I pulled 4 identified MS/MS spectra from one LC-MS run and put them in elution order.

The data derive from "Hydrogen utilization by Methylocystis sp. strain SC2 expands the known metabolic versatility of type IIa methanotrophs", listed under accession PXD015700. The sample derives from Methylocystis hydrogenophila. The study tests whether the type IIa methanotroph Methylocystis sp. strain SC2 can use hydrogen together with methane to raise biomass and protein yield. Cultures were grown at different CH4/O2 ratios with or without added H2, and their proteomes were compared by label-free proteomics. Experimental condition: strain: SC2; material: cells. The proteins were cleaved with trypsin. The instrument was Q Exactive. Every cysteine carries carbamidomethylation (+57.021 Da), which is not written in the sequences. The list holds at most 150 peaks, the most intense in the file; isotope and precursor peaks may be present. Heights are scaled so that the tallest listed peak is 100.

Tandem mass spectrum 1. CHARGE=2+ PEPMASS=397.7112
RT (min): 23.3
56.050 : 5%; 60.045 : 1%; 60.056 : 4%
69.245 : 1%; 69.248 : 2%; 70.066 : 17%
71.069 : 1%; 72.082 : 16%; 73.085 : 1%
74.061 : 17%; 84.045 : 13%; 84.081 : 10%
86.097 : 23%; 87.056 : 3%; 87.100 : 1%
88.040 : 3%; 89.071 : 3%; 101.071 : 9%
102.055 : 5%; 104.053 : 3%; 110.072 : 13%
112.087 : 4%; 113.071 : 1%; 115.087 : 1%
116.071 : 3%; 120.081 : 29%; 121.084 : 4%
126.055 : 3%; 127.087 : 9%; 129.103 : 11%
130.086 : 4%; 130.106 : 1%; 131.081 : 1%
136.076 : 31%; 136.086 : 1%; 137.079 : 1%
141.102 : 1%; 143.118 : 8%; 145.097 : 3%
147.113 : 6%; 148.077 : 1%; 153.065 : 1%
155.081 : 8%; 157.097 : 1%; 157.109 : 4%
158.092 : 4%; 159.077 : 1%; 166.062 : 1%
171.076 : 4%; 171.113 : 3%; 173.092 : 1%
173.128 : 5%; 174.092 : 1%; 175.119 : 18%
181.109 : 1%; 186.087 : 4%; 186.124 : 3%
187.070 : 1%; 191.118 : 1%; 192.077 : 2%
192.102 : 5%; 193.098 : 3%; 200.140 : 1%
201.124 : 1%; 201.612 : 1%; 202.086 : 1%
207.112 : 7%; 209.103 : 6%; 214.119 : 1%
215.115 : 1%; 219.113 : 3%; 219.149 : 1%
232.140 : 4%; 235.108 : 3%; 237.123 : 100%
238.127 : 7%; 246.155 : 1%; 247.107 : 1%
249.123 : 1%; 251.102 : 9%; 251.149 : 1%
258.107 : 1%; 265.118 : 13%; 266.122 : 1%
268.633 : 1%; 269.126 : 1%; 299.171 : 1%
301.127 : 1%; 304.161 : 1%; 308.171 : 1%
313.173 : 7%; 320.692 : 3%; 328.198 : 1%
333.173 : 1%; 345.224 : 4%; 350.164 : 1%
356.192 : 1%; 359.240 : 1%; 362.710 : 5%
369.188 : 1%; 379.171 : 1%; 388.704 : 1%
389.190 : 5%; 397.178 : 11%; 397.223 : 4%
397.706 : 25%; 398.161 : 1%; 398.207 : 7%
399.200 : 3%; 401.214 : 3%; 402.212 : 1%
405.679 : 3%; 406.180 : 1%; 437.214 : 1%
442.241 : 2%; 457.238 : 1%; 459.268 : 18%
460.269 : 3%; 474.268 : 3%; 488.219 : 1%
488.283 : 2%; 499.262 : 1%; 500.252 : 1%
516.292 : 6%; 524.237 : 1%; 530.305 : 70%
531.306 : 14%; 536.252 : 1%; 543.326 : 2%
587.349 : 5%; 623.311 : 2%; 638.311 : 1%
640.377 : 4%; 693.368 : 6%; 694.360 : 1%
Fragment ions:
- 175.12: y_1
- 232.14: y_2
- 345.22: y_3
- 459.27: y_4
- 530.31: y_5
- 693.37: y_6
- 265.12: b_2
- 157.11: y_1-H2O
- 158.09: y_1-NH3
- 215.12: y_2-NH3
- 328.20: y_3-NH3
- 442.24: y_4-NH3
- 247.11: b_2-H2O
- 74.06: a_1
- 237.12: a_2
- 388.70: precursor-H2O++
- 143.12: int. IG-CO
- 171.11: int. IG
- 186.09: int. AN
- 207.11: int. YA-CO
- 235.11: int. YA
- 299.17: int. ANI
- 356.19: int. ANIG
- 86.10: imm. L/I
- 87.06: imm. N
- 112.09: imm. R-NH3
- 136.08: imm. Y
- 87.10: imm. L/I isotope
- 137.08: imm. Y isotope
- 238.13: a_2 isotope
- 266.12: b_2 isotope
- 460.27: y_4 isotope
- 531.31: y_5 isotope
Suggested sequence: TYANIGR
Conf.: 99%

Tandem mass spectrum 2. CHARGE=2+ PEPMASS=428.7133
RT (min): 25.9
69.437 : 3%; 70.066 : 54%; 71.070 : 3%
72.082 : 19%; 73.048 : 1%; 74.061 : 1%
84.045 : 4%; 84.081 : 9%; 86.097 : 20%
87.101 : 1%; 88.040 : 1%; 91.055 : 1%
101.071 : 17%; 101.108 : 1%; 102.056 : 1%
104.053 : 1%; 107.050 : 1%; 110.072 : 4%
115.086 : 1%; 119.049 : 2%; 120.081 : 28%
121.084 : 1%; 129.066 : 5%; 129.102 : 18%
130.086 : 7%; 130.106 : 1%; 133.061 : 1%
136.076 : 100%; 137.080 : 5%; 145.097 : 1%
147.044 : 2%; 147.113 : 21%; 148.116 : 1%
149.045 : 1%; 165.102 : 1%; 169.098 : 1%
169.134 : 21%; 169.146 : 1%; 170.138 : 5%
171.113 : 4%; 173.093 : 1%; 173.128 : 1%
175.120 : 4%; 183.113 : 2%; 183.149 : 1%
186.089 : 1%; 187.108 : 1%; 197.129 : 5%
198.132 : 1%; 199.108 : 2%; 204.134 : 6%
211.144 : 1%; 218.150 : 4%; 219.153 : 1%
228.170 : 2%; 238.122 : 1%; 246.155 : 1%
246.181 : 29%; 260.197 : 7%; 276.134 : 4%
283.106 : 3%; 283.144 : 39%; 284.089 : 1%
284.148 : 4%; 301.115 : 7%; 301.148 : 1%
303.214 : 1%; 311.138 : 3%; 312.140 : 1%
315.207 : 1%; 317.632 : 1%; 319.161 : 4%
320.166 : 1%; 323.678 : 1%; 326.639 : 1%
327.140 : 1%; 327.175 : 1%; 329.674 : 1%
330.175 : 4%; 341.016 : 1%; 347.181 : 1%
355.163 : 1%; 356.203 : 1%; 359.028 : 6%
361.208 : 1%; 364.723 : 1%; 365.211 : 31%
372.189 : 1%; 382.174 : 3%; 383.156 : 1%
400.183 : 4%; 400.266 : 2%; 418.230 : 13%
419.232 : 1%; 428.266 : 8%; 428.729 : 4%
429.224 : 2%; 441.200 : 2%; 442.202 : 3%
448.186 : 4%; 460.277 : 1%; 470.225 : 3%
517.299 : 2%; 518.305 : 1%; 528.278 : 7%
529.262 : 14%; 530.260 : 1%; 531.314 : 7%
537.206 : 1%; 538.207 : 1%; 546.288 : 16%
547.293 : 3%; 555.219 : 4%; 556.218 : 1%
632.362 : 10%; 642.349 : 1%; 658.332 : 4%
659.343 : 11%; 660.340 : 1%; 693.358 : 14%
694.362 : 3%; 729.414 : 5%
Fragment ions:
- 147.11: y_1
- 246.18: y_2
- 361.21: y_3
- 418.23: y_4
- 546.29: y_5
- 693.36: y_6
- 347.18: y_6++
- 311.14: b_2
- 129.10: y_1-H2O
- 130.09: y_1-NH3
- 228.17: y_2-H2O
- 528.28: y_5-H2O
- 529.26: y_5-NH3
- 283.14: a_2
- 186.09: int. QG
- 276.13: int. FQ
- 301.12: int. QGD
- 400.18: int. QGDV
- 72.08: imm. V
- 84.05: imm. Q-NH3
- 84.08: imm. K-NH3
- 88.04: imm. D
- 101.07: imm. Q
- 101.11: imm. K
- 120.08: imm. F
- 136.08: imm. Y
- 121.08: imm. F isotope
- 130.11: y_1-H2O isotope
- 137.08: imm. Y isotope
- 148.12: y_1 isotope
- 284.15: a_2 isotope
- 312.14: b_2 isotope
- 419.23: y_4 isotope
- 547.29: y_5 isotope
- 694.36: y_6 isotope
Suggested sequence: YFQGDVK
Conf.: 99%

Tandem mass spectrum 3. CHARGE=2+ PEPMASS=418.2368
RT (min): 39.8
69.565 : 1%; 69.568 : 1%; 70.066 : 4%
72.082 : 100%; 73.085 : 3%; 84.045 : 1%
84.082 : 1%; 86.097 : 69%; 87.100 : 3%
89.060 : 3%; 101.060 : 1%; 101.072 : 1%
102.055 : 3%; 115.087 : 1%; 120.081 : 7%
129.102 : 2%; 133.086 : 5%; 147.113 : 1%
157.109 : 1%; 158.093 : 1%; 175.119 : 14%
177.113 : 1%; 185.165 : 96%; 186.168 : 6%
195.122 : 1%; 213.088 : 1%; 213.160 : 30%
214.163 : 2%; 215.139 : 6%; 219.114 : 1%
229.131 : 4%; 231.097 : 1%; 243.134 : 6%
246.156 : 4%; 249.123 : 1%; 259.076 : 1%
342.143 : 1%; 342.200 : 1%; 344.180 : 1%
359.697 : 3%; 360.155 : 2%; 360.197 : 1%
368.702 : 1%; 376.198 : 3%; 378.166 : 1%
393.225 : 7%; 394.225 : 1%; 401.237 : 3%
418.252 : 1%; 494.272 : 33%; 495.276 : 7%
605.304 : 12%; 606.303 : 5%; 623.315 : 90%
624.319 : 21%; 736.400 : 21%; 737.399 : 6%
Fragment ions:
- 175.12: y_1
- 246.16: y_2
- 393.23: y_3
- 494.27: y_4
- 623.32: y_5
- 736.40: y_6
- 368.70: y_6++
- 213.16: b_2
- 342.20: b_3
- 157.11: y_1-H2O
- 158.09: y_1-NH3
- 229.13: y_2-NH3
- 376.20: y_3-NH3
- 605.30: y_5-H2O
- 359.70: y_6-H2O++
- 185.17: a_2
- 213.09: int. ET-H2O
- 215.14: int. LE-CO
- 219.11: int. FA
- 231.10: int. ET
- 243.13: int. LE
- 249.12: int. TF
- 344.18: int. LET
- 360.16: int. ETF-H2O
- 378.17: int. ETF
- 72.08: imm. V
- 84.05: imm. E-H2O
- 86.10: imm. L/I
- 102.06: imm. E
- 120.08: imm. F
- 73.09: imm. V isotope
- 87.10: imm. L/I isotope
- 186.17: a_2 isotope
- 214.16: b_2 isotope
- 360.20: y_6-H2O++ isotope
- 394.23: y_3 isotope
- 495.28: y_4 isotope
- 606.30: y_5-H2O isotope
- 624.32: y_5 isotope
- 737.40: y_6 isotope
Suggested sequence: VLETFAR
Conf.: 99%

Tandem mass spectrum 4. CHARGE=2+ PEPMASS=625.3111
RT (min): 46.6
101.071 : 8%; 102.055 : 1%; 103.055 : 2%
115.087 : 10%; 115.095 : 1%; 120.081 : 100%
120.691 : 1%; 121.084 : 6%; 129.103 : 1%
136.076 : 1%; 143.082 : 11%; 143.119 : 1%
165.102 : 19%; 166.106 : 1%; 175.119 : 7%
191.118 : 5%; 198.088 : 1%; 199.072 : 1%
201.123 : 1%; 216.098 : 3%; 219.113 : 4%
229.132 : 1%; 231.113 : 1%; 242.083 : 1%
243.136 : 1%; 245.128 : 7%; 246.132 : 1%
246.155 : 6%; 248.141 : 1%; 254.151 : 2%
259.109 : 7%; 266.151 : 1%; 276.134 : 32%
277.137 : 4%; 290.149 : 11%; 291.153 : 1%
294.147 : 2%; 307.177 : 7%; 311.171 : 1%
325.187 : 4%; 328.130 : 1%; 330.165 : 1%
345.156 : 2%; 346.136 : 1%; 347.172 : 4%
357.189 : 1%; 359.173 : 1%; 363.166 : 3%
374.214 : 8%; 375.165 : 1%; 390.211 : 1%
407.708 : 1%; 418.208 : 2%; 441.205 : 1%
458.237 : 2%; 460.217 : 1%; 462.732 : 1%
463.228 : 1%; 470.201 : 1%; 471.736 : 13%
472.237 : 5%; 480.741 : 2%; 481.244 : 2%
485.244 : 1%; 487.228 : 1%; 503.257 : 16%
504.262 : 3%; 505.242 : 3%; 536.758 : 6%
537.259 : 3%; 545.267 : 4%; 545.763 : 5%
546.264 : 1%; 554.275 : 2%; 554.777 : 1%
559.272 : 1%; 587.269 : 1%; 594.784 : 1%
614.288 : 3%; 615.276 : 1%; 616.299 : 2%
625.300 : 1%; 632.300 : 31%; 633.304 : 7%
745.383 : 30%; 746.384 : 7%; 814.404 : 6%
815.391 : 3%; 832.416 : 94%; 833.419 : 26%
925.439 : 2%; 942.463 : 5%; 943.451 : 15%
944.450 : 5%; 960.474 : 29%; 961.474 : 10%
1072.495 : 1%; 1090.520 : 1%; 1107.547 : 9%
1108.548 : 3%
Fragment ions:
- 175.12: y_1
- 246.16: y_2
- 374.21: y_3
- 503.26: y_4
- 632.30: y_5
- 745.38: y_6
- 832.42: y_7
- 960.47: y_8
- 480.74: y_8++
- 1107.55: y_9
- 554.28: y_9++
- 143.08: b_2
- 290.15: b_3
- 418.21: b_4
- 505.24: b_5
- 229.13: y_2-NH3
- 357.19: y_3-NH3
- 485.24: y_4-H2O
- 614.29: y_5-H2O
- 615.28: y_5-NH3
- 814.40: y_7-H2O
- 815.39: y_7-NH3
- 407.71: y_7-H2O++
- 942.46: y_8-H2O
- 943.45: y_8-NH3
- 471.74: y_8-H2O++
- 1090.52: y_9-NH3
- 545.27: y_9-H2O++
- 545.76: y_9-NH3++
- 487.23: b_5-H2O
- 115.09: a_2
- 390.21: a_4
- 191.12: int. AF-CO
- 198.09: int. QS-H2O
- 201.12: int. SL
- 216.10: int. QS
- 219.11: int. AF
- 243.14: int. LE
- 248.14: int. FQ-CO
- 276.13: int. FQ
- 330.17: int. SLE
- 345.16: int. FQS-H2O
- 347.17: int. AFQ
- 363.17: int. FQS
- 101.07: imm. Q
- 102.06: imm. E
- 120.08: imm. F
- 121.08: imm. F isotope
- 277.14: int. FQ isotope
- 291.15: b_3 isotope
- 472.24: y_8-H2O++ isotope
- 481.24: y_8++ isotope
- 504.26: y_4 isotope
- 546.26: y_9-NH3++ isotope
- 554.78: y_9++ isotope
- 633.30: y_5 isotope
- 746.38: y_6 isotope
- 833.42: y_7 isotope
- 944.45: y_8-NH3 isotope
- 961.47: y_8 isotope
- 1108.55: y_9 isotope
Suggested sequence: AAFQSLEEQAR
Conf.: 99%